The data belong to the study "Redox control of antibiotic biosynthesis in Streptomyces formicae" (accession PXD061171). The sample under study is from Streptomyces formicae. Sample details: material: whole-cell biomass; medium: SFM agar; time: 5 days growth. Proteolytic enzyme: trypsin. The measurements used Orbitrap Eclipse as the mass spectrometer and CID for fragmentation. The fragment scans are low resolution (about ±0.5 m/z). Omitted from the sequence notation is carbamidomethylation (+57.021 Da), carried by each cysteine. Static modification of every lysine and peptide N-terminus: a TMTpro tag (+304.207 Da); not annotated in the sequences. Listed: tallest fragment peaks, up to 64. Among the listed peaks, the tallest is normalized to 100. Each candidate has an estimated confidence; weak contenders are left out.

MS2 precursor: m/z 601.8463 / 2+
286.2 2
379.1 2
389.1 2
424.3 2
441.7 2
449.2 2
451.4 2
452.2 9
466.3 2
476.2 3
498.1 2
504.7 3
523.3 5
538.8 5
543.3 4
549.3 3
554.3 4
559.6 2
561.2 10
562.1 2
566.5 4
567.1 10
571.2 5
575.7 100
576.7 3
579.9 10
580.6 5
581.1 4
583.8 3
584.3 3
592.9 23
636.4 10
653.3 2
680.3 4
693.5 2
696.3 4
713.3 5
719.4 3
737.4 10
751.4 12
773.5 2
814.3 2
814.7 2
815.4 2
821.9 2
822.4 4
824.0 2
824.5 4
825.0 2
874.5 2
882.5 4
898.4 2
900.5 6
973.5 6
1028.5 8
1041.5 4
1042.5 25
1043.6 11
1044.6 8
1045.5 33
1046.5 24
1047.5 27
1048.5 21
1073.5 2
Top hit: FAITYQR (0.99)
PTMs: only the fixed ones | Calculated mass: 1201.6780 Da | Share of listed intensity explained: 22% | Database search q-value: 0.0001 | Protein: UvrABC system protein C (uvrC, A0A291Q632) | Neutral mass: 1201.678 Da
Fragment annotation:
424.3	a1+
452.2	b1+
466.3	y3+
523.3	b2+
549.3	y4-H2O+
567.1	y4+
592.9	parent-H2O++
636.4	b3+
680.3	y5+
719.4	b4-H2O+
737.4	b4+
751.4	y6+
882.5	b5-H2O+
900.5	b5+
1028.5	b6+